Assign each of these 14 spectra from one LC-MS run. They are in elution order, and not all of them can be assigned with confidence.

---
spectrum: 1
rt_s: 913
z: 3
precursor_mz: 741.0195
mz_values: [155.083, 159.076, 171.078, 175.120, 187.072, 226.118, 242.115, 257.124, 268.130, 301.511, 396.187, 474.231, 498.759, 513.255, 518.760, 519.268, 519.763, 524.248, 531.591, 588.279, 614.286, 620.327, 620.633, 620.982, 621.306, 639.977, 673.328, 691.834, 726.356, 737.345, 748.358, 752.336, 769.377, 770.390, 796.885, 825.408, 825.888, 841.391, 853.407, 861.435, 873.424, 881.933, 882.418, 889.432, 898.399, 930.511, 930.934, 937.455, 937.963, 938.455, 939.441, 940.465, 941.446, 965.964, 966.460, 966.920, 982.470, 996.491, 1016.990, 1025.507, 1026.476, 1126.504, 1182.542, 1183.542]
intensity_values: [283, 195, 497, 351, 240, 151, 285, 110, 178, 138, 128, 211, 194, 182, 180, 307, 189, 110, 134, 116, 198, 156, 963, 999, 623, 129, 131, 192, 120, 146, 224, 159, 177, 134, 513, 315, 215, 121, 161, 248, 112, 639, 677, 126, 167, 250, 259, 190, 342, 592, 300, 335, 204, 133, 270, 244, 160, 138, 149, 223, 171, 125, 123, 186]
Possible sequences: unassigned

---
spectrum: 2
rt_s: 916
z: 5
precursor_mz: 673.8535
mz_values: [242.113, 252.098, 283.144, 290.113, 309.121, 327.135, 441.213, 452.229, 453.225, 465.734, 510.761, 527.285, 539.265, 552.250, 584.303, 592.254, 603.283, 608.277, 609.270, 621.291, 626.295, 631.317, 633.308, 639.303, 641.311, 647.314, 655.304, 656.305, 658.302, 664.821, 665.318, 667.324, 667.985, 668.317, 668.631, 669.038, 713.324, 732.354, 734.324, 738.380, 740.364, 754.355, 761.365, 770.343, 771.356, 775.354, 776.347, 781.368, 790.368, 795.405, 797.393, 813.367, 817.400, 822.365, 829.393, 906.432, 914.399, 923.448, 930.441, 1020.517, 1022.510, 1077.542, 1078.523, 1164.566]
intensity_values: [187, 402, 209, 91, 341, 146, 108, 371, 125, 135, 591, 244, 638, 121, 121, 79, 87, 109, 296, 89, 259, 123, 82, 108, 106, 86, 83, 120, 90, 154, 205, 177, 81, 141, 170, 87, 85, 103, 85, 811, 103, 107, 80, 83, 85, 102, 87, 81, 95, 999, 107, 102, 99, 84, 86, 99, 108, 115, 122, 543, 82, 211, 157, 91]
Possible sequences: no peptide assigned

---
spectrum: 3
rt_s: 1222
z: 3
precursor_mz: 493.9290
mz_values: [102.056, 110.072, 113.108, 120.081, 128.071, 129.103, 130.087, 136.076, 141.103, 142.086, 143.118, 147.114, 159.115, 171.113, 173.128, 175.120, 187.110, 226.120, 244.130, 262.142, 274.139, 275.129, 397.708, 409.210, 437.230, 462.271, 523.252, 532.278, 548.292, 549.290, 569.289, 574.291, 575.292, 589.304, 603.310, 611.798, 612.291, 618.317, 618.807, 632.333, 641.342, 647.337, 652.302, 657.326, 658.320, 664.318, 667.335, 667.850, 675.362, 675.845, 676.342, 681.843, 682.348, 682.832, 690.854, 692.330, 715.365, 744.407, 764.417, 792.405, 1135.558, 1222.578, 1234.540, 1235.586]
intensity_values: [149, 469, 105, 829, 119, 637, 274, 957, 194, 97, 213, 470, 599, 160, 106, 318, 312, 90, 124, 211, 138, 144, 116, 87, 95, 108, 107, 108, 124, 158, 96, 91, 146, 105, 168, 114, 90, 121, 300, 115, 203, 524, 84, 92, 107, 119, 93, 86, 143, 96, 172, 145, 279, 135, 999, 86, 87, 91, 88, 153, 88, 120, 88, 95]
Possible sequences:
1) KALEM[+15.9949]VEKC[+57.0215]LDK, 0.70
Explained peaks: y1 (147.11), y2 (262.14), y6 (792.41), y11(2+) (676.34), b5 (589.30), b7(2+) (409.21), b11(2+) (667.34), y1-H2O (129.10), y1-NH3 (130.09), y2-H2O (244.13), y7-H2O(2+) (437.23), b11-H2O(2+) (658.32), immonium E (102.06)

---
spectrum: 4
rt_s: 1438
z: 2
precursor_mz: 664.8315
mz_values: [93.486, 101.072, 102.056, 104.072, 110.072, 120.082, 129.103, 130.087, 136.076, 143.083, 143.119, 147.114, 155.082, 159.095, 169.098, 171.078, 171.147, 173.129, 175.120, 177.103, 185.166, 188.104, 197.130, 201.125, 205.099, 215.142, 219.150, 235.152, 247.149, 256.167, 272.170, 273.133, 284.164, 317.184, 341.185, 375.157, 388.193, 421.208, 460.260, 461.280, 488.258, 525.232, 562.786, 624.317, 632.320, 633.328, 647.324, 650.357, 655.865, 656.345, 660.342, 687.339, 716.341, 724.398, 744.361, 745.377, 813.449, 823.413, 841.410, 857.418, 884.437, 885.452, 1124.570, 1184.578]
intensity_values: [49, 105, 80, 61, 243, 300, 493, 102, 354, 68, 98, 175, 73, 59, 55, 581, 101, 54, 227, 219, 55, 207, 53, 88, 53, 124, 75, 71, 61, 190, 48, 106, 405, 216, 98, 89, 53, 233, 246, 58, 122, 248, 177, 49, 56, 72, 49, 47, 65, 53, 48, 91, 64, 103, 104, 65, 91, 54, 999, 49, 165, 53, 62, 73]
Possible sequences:
1) TLQPGDGEASTPR, 0.65
Explained peaks: y1 (175.12), y2 (272.17), y4 (460.26), y6 (660.34), b2 (215.14), b2-H2O (197.13), immonium Q (101.07), immonium E (102.06)

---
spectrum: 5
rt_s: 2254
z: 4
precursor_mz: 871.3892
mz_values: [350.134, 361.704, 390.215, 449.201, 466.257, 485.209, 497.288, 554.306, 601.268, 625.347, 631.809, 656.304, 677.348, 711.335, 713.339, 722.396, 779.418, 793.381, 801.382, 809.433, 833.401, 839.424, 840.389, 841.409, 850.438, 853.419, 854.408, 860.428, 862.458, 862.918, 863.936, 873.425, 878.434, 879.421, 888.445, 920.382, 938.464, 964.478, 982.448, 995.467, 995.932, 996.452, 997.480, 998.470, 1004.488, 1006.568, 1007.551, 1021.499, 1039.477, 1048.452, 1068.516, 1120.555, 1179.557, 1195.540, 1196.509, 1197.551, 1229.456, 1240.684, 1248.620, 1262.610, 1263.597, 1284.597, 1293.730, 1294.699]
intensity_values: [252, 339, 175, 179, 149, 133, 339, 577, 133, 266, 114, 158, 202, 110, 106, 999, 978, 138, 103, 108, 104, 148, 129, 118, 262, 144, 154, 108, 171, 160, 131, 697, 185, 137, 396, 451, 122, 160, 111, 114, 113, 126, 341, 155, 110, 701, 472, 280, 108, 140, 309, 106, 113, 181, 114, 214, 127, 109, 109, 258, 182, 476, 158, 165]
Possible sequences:
1) FESSMEEC[+57.0215]GGDLQGSIGTFTSPNYPNPNPHGR, 0.60
Explained peaks: y4 (466.26), y6 (677.35), y8 (888.45), y11 (1262.61), y11(2+) (631.81), y16(2+) (878.43), y15-NH3(2+) (841.41), y19-NH3(2+) (998.47)

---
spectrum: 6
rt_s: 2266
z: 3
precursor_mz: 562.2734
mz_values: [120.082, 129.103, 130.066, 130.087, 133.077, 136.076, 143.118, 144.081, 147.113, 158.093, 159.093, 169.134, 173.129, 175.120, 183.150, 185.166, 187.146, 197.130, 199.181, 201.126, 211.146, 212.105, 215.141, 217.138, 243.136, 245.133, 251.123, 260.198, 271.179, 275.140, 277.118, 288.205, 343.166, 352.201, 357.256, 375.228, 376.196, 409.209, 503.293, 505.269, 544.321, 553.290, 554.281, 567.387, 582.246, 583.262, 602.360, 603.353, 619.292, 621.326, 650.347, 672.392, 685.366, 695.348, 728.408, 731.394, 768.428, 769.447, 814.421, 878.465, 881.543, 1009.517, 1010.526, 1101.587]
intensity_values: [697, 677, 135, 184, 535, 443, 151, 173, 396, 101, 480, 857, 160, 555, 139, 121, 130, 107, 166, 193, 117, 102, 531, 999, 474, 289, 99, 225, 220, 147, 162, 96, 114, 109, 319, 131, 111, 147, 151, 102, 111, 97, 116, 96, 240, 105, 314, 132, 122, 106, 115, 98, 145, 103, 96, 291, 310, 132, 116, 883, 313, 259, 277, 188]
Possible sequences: none found

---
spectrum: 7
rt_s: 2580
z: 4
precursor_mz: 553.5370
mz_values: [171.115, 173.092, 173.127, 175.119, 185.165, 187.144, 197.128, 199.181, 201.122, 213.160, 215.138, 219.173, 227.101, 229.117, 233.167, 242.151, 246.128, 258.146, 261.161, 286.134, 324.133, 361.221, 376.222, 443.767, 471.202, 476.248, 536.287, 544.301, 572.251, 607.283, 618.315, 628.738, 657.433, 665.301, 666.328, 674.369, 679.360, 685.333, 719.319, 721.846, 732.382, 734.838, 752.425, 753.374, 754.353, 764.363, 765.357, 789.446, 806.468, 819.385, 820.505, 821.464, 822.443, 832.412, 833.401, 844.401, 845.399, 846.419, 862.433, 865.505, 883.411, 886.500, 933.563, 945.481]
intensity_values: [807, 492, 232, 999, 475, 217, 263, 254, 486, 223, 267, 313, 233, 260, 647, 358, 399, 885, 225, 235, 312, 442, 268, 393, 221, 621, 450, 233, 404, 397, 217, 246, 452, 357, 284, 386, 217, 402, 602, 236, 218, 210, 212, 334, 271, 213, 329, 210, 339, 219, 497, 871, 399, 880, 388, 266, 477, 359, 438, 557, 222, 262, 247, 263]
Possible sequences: unidentified

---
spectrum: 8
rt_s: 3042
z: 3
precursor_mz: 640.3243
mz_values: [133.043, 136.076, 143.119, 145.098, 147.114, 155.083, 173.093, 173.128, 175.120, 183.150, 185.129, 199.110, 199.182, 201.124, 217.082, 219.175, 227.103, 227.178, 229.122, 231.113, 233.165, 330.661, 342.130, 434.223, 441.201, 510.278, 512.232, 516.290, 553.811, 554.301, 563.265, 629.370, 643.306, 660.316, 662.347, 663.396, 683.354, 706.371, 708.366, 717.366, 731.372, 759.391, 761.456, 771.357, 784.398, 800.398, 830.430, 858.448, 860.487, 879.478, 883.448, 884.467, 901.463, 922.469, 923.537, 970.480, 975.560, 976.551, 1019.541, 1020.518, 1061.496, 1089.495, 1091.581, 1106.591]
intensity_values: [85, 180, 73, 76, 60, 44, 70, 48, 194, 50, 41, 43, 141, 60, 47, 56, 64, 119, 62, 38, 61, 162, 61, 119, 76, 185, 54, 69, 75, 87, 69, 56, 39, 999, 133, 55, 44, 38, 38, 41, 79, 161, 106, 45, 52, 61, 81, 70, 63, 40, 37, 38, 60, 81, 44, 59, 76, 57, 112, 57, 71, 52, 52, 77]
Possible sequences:
1) ILYPDEVAC[+57.0215]VVPEVC[+57.0215]R, 0.99
Modified residues: carbamidomethylation on C9 and carbamidomethylation on C15
Precursor error: +9.5 ppm
Share of listed intensity explained: 51%
Order taken from the database: Y3-E6, V14-C15
Explained peaks: y1 (175.12), y3 (434.22), y4 (563.27), y5 (660.32), y5(2+) (330.66), y6 (759.39), y7 (858.45), b2 (227.18), b6 (731.37), b7 (830.43), b8 (901.46), b9 (1061.50), b8-H2O (883.45), a2 (199.18), internal PE-CO (199.11), internal PE (227.10), internal PDE (342.13), internal PDEV (441.20), immonium C(cam) (133.04), immonium Y (136.08)

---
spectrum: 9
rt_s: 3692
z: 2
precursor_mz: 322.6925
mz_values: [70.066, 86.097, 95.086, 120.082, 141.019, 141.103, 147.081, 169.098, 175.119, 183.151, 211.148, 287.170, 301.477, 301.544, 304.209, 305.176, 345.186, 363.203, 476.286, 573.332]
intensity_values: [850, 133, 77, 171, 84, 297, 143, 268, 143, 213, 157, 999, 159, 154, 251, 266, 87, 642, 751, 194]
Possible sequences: no peptide assigned

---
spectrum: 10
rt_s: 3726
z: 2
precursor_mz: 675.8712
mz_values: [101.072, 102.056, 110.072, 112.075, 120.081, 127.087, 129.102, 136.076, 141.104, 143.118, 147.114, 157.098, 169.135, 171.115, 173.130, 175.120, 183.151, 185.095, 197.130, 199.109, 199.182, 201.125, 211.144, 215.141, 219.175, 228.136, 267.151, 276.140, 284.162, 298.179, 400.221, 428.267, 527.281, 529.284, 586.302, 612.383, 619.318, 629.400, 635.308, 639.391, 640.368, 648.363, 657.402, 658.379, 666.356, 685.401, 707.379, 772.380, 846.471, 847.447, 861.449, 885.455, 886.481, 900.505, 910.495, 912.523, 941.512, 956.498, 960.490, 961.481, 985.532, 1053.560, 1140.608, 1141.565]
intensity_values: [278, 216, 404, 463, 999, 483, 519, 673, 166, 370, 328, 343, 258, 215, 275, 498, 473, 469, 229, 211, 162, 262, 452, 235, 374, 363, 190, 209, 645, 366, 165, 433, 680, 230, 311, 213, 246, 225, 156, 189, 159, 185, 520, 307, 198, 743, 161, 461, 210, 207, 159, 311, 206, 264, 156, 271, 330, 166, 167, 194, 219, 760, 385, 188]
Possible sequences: not identified

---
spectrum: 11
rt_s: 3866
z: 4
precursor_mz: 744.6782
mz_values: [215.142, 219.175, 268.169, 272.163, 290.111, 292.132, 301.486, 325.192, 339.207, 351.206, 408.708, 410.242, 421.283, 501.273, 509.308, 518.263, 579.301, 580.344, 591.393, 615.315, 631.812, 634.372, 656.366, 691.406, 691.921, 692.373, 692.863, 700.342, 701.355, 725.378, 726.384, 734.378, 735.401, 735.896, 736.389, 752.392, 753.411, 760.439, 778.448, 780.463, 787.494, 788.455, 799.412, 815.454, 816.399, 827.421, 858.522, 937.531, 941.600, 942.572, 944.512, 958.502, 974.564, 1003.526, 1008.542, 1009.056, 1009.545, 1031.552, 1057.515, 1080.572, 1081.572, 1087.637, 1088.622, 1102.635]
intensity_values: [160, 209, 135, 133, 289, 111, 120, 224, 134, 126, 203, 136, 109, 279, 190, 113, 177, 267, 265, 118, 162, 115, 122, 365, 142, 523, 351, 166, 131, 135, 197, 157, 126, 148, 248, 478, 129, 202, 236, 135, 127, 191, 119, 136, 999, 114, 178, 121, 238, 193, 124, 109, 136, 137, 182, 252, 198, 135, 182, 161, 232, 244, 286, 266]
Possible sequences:
1) APAVAVAPTPVQPPIIVAPVATVPAM[+15.9949]PQEK, 0.90
Modified residues: oxidation on M26
Precursor error: +9.1 ppm
Share of listed intensity explained: 32%
Order taken from the database: A1-V4, P8-T9, P10-V11, P13-V23, P24-M26, P27-K30
Explained peaks: y4 (501.27), y7 (816.40), y18(2+) (937.53), b4 (339.21), b5 (410.24), b6 (509.31), b7 (580.34), b9 (778.45), b11 (974.56), b12 (1102.64), y7-CH4SO (752.39), b9-H2O (760.44), internal PAV (268.17), internal VAT (272.16), internal PPII (421.28), internal PPIIVA (591.39)

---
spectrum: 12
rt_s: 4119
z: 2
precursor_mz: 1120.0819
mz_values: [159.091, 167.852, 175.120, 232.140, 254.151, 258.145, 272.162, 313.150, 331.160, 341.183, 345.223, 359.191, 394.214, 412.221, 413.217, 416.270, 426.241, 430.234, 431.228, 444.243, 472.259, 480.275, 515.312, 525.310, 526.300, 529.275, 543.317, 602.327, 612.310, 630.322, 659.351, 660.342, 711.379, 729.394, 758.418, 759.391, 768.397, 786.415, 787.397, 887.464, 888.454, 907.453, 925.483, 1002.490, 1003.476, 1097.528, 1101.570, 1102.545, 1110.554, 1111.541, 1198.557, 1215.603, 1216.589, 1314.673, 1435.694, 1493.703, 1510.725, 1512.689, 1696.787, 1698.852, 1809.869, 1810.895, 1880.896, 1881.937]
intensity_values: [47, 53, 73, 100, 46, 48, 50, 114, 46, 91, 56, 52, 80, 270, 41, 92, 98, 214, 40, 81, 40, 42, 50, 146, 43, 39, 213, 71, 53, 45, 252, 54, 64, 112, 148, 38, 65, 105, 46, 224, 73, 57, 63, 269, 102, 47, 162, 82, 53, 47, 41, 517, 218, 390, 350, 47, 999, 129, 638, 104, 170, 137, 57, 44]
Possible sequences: no peptide assigned

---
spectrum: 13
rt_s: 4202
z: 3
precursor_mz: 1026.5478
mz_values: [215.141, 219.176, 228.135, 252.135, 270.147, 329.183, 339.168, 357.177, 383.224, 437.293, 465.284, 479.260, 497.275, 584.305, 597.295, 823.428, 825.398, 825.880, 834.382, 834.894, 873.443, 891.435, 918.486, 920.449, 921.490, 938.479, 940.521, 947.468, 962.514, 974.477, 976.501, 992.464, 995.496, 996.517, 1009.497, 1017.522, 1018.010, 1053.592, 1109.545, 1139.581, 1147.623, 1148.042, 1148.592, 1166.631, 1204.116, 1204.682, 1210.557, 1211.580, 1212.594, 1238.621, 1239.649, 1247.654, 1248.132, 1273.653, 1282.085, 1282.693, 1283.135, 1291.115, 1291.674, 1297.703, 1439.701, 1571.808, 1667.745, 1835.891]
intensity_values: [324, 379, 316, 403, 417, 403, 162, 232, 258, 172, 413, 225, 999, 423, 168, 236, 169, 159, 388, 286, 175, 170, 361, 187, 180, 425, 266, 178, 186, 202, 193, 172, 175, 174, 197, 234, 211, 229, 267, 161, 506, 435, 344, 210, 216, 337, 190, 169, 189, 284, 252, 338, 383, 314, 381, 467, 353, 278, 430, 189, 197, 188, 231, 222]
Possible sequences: no peptide assigned

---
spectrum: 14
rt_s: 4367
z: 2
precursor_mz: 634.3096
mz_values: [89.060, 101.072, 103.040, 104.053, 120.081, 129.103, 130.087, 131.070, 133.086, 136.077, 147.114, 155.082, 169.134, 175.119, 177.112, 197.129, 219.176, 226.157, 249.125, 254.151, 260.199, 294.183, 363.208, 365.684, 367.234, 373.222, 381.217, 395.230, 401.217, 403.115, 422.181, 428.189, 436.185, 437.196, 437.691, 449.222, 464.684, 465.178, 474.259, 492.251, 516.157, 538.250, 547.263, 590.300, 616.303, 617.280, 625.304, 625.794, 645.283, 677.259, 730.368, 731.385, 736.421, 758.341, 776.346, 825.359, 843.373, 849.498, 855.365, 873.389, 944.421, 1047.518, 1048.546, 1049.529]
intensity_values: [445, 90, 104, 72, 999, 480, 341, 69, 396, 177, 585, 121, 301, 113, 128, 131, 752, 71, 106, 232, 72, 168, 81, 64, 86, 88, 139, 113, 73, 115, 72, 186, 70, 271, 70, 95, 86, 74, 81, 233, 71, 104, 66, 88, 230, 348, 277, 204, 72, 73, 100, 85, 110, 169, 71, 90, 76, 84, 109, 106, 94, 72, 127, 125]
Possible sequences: no confident match

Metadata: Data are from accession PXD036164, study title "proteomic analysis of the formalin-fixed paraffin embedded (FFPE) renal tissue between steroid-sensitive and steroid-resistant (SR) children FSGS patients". The biological material was derived from Homo sapiens. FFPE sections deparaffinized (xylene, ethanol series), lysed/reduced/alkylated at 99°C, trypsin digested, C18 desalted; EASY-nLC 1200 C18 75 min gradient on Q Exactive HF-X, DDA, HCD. Experimental condition: material: kidney biopsy, formalin-fixed paraffin-embedded; clinical group: focal segmental glomerulosclerosis (children). Enzyme used for proteolysis: trypsin. Peptides were fragmented with HCD.